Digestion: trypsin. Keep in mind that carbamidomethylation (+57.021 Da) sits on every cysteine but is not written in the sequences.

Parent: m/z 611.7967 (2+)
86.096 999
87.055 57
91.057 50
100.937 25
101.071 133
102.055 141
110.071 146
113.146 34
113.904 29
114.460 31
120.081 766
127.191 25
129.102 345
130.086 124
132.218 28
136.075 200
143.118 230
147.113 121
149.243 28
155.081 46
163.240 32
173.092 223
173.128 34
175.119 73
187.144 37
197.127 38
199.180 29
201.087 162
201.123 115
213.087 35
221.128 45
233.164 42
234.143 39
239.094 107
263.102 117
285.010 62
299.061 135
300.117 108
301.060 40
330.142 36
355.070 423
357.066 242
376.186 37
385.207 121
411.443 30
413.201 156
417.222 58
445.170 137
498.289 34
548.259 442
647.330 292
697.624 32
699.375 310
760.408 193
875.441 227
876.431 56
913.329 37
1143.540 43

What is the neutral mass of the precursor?
The value is 1221.579 Da, the product of (m/z − 1.00728) and 2.

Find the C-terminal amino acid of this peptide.
Arginine [R].

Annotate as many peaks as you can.
m/z 86.096: L/I immonium
m/z 120.081: F immonium
m/z 548.259: y4
m/z 647.330: y5
m/z 875.441: y7
m/z 173.092: a2
m/z 760.408: y6
m/z 201.087: b2
m/z 102.055: a1
m/z 445.170: b4-H2O
m/z 101.071: Q immonium
m/z 263.102: internal FD
m/z 175.119: y1
m/z 417.222: y3
m/z 87.055: N immonium
m/z 376.186: internal FDL
m/z 330.142: b3-H2O

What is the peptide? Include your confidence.
EAFDLVMQNR
Reliability: confident
Other contenders: -

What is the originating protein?
RloF (AA973_03460, A0A1A9H8I8, Helicobacter pylori), residues 129 to 138 (other genes whose proteins hold it: 32).

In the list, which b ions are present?
b2.

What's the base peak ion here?
Ion: L/I immonium. m/z: 86.096. Corresponds to the immonium ion of leucine or isoleucine.

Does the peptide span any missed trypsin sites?
No site was missed.